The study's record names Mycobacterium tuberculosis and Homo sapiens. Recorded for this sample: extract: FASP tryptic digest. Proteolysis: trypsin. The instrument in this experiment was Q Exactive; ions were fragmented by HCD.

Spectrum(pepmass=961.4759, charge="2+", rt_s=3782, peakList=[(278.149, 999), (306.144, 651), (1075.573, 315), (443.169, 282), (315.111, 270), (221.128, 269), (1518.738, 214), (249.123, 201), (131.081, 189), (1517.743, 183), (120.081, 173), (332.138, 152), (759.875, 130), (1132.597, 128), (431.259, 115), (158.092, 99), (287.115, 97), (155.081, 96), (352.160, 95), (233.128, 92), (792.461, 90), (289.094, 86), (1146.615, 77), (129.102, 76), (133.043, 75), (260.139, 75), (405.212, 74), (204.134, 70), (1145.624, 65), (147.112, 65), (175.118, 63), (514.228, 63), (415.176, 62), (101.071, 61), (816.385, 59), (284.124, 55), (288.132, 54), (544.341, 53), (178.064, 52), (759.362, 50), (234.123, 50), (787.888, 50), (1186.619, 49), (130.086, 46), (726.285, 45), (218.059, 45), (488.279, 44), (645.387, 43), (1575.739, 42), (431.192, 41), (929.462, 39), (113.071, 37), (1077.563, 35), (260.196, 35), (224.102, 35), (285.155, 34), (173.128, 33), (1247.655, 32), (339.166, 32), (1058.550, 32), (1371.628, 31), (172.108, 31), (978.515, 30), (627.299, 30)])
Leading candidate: (+57.02)-TFVPGC(+57.02)QPGEFTLGNIK [70%] / other [30%]
Explained peaks: [(278.149, "a2+"), (306.144, "b2+"), (1075.573, "y10+"), (443.169, "int(PGC(+57.02)Q)"), (315.111, "int(PGC(+57.02))"), (221.128, "int(FT-CO)"), (1518.738, "y14+ M+1"), (249.123, "int(FT)"), (131.081, "a1+"), (1517.743, "y14+"), (120.081, "immonium F"), (431.259, "y4+"), (155.081, "int(PG)"), (792.461, "y7+"), (289.094, "int(C(+57.02)Q)"), (129.102, "y1-H2O+"), (133.043, "immonium C(cam)"), (405.212, "b3+"), (147.112, "y1+"), (101.071, "immonium Q"), (284.124, "int(PGE)"), (288.132, "b2-H2O+"), (544.341, "y5+"), (759.362, "y14++"), (1186.619, "y11-NH3+"), (130.086, "y1-NH3+"), (218.059, "int(GC(+57.02))"), (645.387, "y6+"), (431.192, "int(PGEF)"), (260.196, "y2+"), (285.155, "int(LGN)"), (1058.550, "y10-NH3+"), (978.515, "y9+")]